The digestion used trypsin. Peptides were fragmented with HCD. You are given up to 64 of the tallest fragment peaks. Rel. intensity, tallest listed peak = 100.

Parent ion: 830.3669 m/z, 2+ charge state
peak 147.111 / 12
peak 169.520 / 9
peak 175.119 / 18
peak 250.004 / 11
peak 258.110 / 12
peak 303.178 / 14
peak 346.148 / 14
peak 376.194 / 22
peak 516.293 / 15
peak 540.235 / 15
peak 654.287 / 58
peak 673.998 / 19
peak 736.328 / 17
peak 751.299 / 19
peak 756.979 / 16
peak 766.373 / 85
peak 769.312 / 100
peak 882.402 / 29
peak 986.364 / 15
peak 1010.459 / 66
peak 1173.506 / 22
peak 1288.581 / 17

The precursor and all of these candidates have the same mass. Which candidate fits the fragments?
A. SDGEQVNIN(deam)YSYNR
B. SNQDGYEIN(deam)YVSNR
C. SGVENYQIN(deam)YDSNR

C, i.e. SGVENYQIN(deam)YDSNR. b and y ions matched in the spectrum: 1 for A, 2 for B and 7 for C.

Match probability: 0.99
Annotation: y1 +R (175.119), y3 +SN (376.194), y5 +YD (654.287), y6 +N(deam) (769.312), y7 +I (882.402), y8 +Q (1010.459), y9 +Y (1173.506), y6-H2O (751.299)